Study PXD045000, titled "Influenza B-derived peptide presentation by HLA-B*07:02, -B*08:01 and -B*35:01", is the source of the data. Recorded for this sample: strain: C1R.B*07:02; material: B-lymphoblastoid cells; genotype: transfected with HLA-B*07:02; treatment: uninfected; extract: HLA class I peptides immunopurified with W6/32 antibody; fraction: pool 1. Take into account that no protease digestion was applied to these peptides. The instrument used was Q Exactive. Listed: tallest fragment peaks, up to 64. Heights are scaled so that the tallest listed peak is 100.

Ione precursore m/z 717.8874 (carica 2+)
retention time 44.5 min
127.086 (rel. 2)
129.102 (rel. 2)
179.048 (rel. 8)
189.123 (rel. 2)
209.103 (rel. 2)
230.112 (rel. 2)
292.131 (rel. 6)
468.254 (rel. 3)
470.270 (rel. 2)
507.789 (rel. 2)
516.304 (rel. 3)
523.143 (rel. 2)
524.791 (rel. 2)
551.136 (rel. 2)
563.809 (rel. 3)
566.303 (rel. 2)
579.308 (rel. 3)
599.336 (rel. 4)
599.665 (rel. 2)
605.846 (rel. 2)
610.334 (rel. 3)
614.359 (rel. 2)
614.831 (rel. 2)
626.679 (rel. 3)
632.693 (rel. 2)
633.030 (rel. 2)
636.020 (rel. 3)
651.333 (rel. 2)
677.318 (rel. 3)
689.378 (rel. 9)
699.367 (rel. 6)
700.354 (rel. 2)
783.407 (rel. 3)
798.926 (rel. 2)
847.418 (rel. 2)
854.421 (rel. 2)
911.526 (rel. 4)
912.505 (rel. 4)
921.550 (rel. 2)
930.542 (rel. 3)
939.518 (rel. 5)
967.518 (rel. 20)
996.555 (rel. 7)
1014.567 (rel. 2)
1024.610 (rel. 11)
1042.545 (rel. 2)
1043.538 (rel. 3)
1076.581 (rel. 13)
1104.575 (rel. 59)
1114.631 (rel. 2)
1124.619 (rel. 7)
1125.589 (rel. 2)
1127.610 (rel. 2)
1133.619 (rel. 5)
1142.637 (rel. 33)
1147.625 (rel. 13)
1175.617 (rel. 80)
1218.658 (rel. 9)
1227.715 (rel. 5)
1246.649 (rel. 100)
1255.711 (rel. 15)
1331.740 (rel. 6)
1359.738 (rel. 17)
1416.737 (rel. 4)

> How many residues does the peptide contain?
14 residues in total.

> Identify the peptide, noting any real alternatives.
GPTEEIRALHAAIG - 99%

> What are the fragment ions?
- a2, 127.086
- y2, 189.123
- int HA, 209.103
- y5, 468.254
- int EIRA, 470.270
- b11-18^2, 579.308
- b12-18^2, 614.831
- y13^2, 689.378
- b7, 783.407
- b8, 854.421
- y9, 921.550
- a9, 939.518
- b9, 967.518
- a10, 1076.581
- b10, 1104.575
- a11, 1147.625
- b11, 1175.617
- a12, 1218.658
- b12, 1246.649
- a13, 1331.740
- b13, 1359.738